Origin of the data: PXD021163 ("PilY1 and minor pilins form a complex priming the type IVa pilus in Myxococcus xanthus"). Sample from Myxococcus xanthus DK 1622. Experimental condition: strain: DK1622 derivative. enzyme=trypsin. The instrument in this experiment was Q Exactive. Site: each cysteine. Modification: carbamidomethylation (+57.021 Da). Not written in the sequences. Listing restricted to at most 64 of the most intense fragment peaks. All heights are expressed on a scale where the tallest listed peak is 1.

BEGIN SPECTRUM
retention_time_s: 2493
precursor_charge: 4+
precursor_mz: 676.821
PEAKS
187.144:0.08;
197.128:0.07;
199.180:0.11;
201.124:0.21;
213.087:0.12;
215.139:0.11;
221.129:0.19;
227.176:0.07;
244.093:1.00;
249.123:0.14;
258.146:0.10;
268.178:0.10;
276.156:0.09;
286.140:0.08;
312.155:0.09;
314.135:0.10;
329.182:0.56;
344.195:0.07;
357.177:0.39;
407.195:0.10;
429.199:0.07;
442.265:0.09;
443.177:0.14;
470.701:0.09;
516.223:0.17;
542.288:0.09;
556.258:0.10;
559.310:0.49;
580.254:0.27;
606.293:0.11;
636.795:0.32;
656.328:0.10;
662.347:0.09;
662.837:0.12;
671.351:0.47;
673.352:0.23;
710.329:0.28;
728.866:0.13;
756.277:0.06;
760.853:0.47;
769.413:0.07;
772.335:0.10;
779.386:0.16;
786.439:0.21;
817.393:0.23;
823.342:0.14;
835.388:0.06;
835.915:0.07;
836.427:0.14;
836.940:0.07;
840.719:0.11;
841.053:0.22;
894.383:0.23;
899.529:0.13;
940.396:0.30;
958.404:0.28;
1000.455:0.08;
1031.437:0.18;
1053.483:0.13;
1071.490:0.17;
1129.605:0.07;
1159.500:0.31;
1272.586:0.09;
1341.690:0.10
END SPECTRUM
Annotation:
276.156,y2 +EK
407.195,y3 +M
823.342,y6 +CQQ
894.383,y7 +A
1031.437,y8 +H
516.223,y8++
1159.500,y10 +GA
580.254,y10++
1272.586,y11 +I
636.795,y11++
710.329,y12++ +F
760.853,y13++ +T
817.393,y14++ +I
840.719,y22+++
958.404,b9
1071.490,b10 +I
258.146,y2-H2O
940.396,b9-H2O
470.701,b9-H2O++
1053.483,b10-H2O
841.053,y22+++ M+1
Match: AINSSHCSTIITFIGAHACQQMEK
Match confidence: 0.99
Modified residues: only the fixed ones | Theoretical neutral mass: 2703.2567 Da | Explained intensity: 38% | Bond coverage: 12 of 23 | Protein: Pectinacetylesterase (MXAN_5485, Q1D145) | Position in protein: 345-368 | Protein's organism: Myxococcus xanthus | Precursor neutral mass: 2703.255 Da